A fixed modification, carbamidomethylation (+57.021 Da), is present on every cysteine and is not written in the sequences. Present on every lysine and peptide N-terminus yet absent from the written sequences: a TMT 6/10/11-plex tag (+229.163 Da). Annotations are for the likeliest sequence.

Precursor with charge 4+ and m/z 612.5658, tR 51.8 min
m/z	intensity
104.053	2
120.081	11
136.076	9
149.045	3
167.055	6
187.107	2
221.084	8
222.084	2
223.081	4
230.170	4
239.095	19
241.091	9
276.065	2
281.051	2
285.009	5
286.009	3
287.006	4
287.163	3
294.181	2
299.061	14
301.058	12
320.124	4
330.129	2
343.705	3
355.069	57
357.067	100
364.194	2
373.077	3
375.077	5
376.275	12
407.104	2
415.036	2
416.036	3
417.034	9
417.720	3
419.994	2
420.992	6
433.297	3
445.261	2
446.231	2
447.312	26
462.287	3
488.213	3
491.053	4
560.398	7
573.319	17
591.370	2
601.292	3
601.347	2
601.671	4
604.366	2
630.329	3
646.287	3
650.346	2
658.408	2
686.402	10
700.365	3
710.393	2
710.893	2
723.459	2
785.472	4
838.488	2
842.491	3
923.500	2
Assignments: y1 (376.275); y2 (447.312); y3 (560.398); y4 (723.459); y5 (838.488); b2 (445.261); b3 (573.319); b4 (686.402); b5 (785.472); b6 (842.491); a4 (658.408); internal GFD (320.124); internal DVD (330.129); internal DMC (407.104); imm(M) (104.053); imm(F) (120.081); imm(Y) (136.076); cleaved tag (230.170)
Interpretation: TNQIVGFDVDMCDYIAK
Estimated confidence: firm, 99%
Theoretical neutral mass: 2446.2278 Da; Precursor mass error: +2.6 ppm; Explained intensity: 26%; Bond coverage: 10 of 16; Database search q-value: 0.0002; Protein's organism: Oceanidesulfovibrio marinus; Order taken from the database: T1-N2, F7-C12

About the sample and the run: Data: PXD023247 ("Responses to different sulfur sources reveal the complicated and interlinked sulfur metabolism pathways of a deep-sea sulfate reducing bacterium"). The sample analysed here came from Oceanidesulfovibrio marinus. Conditions of this sample: run type: fraction series; strain: CS1; material: cells. Proteolysis: trypsin. Precursors were fragmented using HCD; instrument: Q Exactive Plus.